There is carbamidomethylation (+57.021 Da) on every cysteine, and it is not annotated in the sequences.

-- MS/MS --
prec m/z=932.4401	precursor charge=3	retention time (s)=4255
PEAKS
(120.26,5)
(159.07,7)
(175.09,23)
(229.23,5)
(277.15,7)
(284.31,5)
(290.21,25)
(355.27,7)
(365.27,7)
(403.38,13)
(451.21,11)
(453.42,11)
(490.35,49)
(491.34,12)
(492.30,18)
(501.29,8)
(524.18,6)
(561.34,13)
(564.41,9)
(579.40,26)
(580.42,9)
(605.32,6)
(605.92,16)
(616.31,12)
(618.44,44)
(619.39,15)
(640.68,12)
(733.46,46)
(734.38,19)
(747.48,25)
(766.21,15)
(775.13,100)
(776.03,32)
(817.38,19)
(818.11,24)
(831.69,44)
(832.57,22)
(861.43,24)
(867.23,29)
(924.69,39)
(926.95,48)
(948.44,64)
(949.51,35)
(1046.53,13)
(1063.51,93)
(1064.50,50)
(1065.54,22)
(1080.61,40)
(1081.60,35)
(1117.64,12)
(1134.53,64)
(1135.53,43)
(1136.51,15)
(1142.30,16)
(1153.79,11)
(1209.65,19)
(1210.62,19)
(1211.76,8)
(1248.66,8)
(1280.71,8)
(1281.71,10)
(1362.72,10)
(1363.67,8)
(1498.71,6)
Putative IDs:
  IGIAHSPAWFEAH[+15.9949]DLADSQDGASIDR (confidence 0.80)
  IGIAHSPAW[+15.9949]FEAHDLADSQDGASIDR (confidence 0.05)
Measured neutral mass: 2794.298 Da
Labelled peaks for the first candidate: 120.26 (immonium F) | 159.07 (immonium W) | 175.09 (y1) | 284.31 (b3) | 290.21 (y2) | 355.27 (b4) | 365.27 (b8-H2O²⁺) | 403.38 (y3) | 490.35 (y4) | 491.34 (y4+i) | 492.30 (b5) | 561.34 (y5) | 579.40 (b6) | 580.42 (b6+i) | 605.32 (b11²⁺) | 618.44 (y6) | 619.39 (y6+i) | 733.46 (y7) | 734.38 (y7+i) | 747.48 (b8) | 766.21 (b14-H2O²⁺) | 775.13 (b14²⁺) | 831.69 (b15²⁺) | 861.43 (y8) | 867.23 (b16²⁺) | 924.69 (b17²⁺) | 948.44 (y9) | 949.51 (y9+i) | 1046.53 (y10-NH3) | 1063.51 (y10) | 1064.50 (y10+i) | 1080.61 (b10) | 1134.53 (y11) | 1135.53 (y11+i) | 1153.79 (b22²⁺) | 1209.65 (b11) | 1280.71 (b12) | 1362.72 (y13) | 1363.67 (y13+i) | 1498.71 (y14-NH3)

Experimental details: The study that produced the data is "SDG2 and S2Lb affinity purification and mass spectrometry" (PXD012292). The biological material was derived from Arabidopsis thaliana. Conditions of this sample: material: seedlings; time: 10 days old. Proteins were cut into peptides with trypsin. Acquisition instrument: Orbitrap Fusion. Fragment masses are of low resolution, good to about 0.5 m/z.